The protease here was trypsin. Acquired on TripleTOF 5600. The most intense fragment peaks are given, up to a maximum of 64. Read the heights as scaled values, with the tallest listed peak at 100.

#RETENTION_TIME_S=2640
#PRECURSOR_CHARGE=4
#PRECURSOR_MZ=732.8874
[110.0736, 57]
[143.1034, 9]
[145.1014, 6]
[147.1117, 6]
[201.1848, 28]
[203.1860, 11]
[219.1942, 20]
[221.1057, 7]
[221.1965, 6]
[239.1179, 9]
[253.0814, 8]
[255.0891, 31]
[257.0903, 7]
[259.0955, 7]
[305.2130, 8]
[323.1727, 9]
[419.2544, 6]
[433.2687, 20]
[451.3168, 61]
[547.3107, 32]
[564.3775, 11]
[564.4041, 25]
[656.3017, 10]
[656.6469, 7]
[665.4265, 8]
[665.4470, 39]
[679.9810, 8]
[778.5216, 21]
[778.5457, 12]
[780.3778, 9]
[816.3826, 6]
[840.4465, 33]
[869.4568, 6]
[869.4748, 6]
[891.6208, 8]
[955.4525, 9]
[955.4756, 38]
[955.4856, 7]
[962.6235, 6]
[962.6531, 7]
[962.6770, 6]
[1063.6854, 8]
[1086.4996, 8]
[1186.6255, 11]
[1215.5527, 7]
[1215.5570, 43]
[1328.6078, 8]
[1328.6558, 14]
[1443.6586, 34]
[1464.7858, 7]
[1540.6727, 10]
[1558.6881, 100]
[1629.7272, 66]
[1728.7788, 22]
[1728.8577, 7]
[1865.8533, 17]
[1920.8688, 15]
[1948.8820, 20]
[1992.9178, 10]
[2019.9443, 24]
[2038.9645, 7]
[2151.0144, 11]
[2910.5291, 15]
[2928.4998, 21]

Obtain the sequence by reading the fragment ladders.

Precursor neutral mass is 2927.520 Da (m/z 732.8874, charge state 4+).

y ladder, starting at 19.018 for water plus a proton, read from the C-terminus:
y1 451.3168: +432.2990 = K(+304.21)
y2 564.4041: +113.0873 = L/I
y3 665.4470: +101.0429 = T
y4 778.5457: +113.0987 = L/I
y5 891.6208: +113.0751 = L/I
y6 962.6531: +71.0323 = A
y7 1063.6854: +101.0323 = T
Remainder from the last y ion to MH+: 1864.84 = residues left unassigned

We read the b series from the N-terminus, starting from a proton (1.007):
b? 840.4465: +839.4392 = residues left unassigned
b? 955.4756: +115.0291 = D
b? 1086.4996: +131.0240 = M
b? 1215.5570: +129.0574 = E
b? 1328.6558: +113.0988 = L/I
b? 1629.7272: +301.0714 = residues left unassigned
b? 1728.7788: +99.0516 = V
b? 1865.8533: +137.0745 = H
b? 2151.0144: +285.1611 = tentatively E + R, or V + W, order unknown

What the steps support is [gap 839.4392]DMEL[gap 301.0714]VHTALLTLK[iTRAQ8plex]; they leave the rest open. I and L are not distinguished.

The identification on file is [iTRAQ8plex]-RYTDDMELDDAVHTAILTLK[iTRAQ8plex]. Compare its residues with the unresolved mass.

[iTRAQ8plex]-RYTD weighs 839.444, for the gap of 839.4392.
DDA weighs 301.091, for the gap of 301.0714.
Whole peptide: calculated 2927.552 Da, measured 2927.520.

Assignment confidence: 99%
Annotation:
451.3168 y1
564.4041 y2
665.4470 y3
778.5457 y4
891.6208 y5
962.6531 y6
1063.6854 y7
840.4465 b4
955.4756 b5
1086.4996 b6
1215.5570 b7
1328.6558 b8
1443.6586 b9
1558.6881 b10
1629.7272 b11
1728.7788 b12
1865.8533 b13
656.3017 b14^3+
679.9810 b15^3+
2151.0144 b16
1540.6727 b10-H2O
1948.8820 b14-H2O
2019.9443 b15-H2O
110.0736 immonium H
305.2130 tag ion